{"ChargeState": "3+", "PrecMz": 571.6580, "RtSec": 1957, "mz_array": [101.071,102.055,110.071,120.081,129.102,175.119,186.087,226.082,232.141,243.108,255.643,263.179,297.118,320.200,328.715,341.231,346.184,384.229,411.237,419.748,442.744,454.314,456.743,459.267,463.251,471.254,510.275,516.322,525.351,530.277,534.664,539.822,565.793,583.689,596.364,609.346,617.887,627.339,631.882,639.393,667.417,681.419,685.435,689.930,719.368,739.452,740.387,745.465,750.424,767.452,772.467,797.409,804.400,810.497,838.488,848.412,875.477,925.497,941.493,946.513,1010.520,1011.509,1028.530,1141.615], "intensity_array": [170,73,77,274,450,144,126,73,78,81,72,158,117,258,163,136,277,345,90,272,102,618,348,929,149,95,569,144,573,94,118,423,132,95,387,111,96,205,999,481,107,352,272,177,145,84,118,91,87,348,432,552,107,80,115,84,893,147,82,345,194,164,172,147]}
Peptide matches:
  RALLANQACSLILNGR (secure)
Mods: none; Elemental formula: C72H129N25O21S; Intensity explained: 54%; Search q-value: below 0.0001; Taxon: Akkermansia muciniphila; Observed mass: 1711.952 Da; Order not shown by the fragments: R1-L3
Peak annotations: y4 (459.267); y8 (875.477); b4 (454.314); b5 (525.351); b6 (639.393); y7 (772.467); b7 (767.452); y9 (946.513); b7²⁺ (384.229); y3 (346.184); y6 (685.435); b8²⁺ (419.748); b6²⁺ (320.200); b10-H2O (1010.520); b10 (1028.530); imm(Q) (101.071); b10-NH3 (1011.509); b5²⁺ (263.179); b11 (1141.615); y1 (175.119); b3 (341.231); int AN (186.087); b8 (838.488); b9²⁺ (471.254); b8-NH3²⁺ (411.237); b7-NH3 (750.424); a7 (739.452); b9 (941.493); int NQ (243.108); a8 (810.497); y2 (232.141)
Probably mixed in: ARRPELLLELAVKGMVPHTR [z=4] - y4 (510.275); y5 (609.346); y6 (740.387); y7 (797.409); y8 (925.497)

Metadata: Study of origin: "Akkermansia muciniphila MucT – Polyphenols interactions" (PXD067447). Species: Akkermansia muciniphila ATCC BAA-835. Cleaved with trypsin. Instrument: Orbitrap Exploris 480 (fragmentation by HCD).